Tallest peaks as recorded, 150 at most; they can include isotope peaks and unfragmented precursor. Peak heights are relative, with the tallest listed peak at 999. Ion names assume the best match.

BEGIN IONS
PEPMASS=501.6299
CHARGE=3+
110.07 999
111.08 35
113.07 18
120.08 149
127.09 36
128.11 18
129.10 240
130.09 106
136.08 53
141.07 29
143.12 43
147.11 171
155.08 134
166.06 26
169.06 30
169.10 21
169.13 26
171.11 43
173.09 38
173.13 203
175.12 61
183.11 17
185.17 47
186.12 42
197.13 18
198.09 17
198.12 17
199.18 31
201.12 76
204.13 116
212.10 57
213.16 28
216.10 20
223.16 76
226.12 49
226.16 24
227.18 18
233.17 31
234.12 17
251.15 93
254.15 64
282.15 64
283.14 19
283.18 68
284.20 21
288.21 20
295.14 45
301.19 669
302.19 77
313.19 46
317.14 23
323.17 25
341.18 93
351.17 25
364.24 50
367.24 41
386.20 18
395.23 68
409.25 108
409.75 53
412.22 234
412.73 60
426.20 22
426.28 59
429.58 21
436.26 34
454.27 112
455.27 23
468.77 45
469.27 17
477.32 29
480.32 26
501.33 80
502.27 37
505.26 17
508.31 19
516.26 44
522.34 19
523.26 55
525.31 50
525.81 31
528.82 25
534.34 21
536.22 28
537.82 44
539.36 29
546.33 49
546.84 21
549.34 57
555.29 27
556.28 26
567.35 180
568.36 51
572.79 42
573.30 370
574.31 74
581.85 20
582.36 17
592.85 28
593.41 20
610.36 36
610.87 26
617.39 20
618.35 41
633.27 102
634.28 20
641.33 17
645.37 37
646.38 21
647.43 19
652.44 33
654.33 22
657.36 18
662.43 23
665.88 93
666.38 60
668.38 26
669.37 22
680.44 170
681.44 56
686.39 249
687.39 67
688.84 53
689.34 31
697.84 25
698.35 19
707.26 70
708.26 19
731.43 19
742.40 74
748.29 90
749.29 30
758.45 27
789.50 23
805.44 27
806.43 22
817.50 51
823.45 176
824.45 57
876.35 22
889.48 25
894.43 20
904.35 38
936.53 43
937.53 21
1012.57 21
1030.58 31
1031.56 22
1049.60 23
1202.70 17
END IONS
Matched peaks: 147.11 y1; 204.13 y2; 301.19 y3; 573.30 y6; 686.39 y7; 823.45 y8; 412.22 y8^2; 936.53 y9; 468.77 y9^2; 1049.60 y10; 525.31 y10^2; 581.85 y11^2; 610.36 y12^2; 201.12 b2; 341.18 b4; 454.27 b5; 567.35 b6; 680.44 b7; 817.50 b8; 409.25 b8^2; 537.82 b11^2; 1202.70 b12; 129.10 y1-H2O; 130.09 y1-NH3; 186.12 y2-H2O; 283.18 y3-H2O; 555.29 y6-H2O; 556.28 y6-NH3; 668.38 y7-H2O; 805.44 y8-H2O; 183.11 b2-H2O; 323.17 b4-H2O; 436.26 b5-H2O; 549.34 b6-H2O; 662.43 b7-H2O; 528.82 b11-H2O^2; 592.85 b12-H2O^2; 173.13 a2; 426.28 a5; 539.36 a6; 652.44 a7; 789.50 a8; 113.07 int. T[Dehydrated]G-CO; 127.09 int. PG-CO; 141.07 int. T[Dehydrated]G; 143.12 int. GI-CO; 155.08 int. PG; 169.13 int. LT[Dehydrated]-CO; 171.11 int. GI; 197.13 int. LT[Dehydrated]; 198.09 int. SQ-H2O; 198.12 int. QP-CO; 199.18 int. IL-CO; 216.10 int. SQ; 223.16 int. IH-CO; 226.12 int. QP; 227.18 int. IL; 251.15 int. IH; 254.15 int. LT[Dehydrated]G; 283.14 int. QPG; 284.20 int. GIL; 364.24 int. LIH; 367.24 int. LT[Dehydrated]GI; 386.20 int. IGSQ; 477.32 int. ILIH; 110.07 immonium H; 111.08 immonium H M+1; 302.19 y3 M+1; 409.75 b8^2 M+1; 412.73 y8^2 M+1; 455.27 b5 M+1; 469.27 y9^2 M+1; 525.81 y10^2 M+1; 568.36 b6 M+1; 574.31 y6 M+1; 582.36 y11^2 M+1; 610.87 y12^2 M+1; 681.44 b7 M+1; 687.39 y7 M+1; 824.45 y8 M+1; 937.53 y9 M+1
Best candidate: SLT[Dehydrated]GILIHIGSQPGK 0.85
Mods: dehydration on T3
Chemical formula: C68H115N19O19
Calculated monoisotopic mass: 1501.8617 Da
Error: +4.1 ppm
Share of listed intensity explained: 72%
Bond coverage: 12 of 14
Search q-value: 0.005
Precursor neutral mass: 1501.868 Da
Order not shown by the fragments: S1-L2, G10-S11

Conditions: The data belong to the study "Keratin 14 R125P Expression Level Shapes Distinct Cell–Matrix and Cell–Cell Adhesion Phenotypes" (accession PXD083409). Species: Homo sapiens. Cleaved with trypsin. Acquisition instrument: Q Exactive HF.